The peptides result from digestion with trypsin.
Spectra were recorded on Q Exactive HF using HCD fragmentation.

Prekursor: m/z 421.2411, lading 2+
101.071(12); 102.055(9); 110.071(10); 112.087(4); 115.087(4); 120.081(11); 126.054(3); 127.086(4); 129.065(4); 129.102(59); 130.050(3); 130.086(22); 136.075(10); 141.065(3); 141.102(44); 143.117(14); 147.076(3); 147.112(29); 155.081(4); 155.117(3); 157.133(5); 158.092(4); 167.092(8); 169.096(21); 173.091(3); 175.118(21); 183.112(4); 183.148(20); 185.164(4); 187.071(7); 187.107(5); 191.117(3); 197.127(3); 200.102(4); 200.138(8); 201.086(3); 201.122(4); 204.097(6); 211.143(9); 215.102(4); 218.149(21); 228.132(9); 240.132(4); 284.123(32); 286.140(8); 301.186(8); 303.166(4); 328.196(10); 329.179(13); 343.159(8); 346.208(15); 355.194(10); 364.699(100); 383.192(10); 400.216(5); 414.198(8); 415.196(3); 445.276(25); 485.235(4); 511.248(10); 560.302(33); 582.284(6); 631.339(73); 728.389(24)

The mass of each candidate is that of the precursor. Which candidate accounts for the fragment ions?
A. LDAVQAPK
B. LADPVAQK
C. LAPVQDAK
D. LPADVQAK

Best fit: D
Series b and y, matched ions: 3 for A, 6 for B, 6 for C and 9 for D.

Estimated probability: 99%
Assignments:
147.112	y1
218.149	y2
346.208	y3
445.276	y4
560.302	y5
631.339	y6
728.389	y7
364.699	y7++
211.143	b2
129.102	y1-H2O
130.086	y1-NH3
200.138	y2-H2O
201.122	y2-NH3
328.196	y3-H2O
329.179	y3-NH3
183.148	a2
141.102	int. PA-CO
169.096	int. PA
187.071	int. AD
187.107	int. DV-CO
200.102	int. QA
215.102	int. DV
228.132	int. VQ
284.123	int. PAD
286.140	int. ADV
343.159	int. DVQ
383.192	int. PADV
414.198	int. ADVQ
511.248	int. PADVQ
582.284	int. PADVQA
101.071	Imm-Q